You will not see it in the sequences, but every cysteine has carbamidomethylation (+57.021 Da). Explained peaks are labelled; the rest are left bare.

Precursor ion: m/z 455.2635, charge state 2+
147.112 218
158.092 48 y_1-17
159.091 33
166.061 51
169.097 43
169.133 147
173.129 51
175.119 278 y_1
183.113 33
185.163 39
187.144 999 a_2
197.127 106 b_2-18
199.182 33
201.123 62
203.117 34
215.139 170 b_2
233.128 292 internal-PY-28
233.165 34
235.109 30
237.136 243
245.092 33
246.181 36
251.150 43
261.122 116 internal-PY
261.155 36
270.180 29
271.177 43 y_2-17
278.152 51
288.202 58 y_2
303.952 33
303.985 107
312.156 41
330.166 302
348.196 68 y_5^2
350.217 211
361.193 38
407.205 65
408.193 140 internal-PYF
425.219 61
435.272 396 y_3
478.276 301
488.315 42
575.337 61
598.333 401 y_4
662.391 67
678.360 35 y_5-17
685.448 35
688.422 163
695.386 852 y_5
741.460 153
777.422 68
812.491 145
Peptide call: TLPYFIR
Assignment confidence: 99%
Molecular formula: C45H68N10O10
Monoisotopic mass: 908.5120 Da
Explained intensity: 56%
Cleavages seen: 5 of 6
Organism: Homo sapiens
Order not fixed by the main ion series: T1-L2

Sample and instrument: Material from Homo sapiens was analysed. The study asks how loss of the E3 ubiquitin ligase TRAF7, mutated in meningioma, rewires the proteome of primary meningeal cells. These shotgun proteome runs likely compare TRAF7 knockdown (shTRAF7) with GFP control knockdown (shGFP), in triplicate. Sample details: material: primary meningeal cells; extract: tryptic digest, total proteome. The digest was prepared with trypsin. The peptides were measured on Q Exactive HF.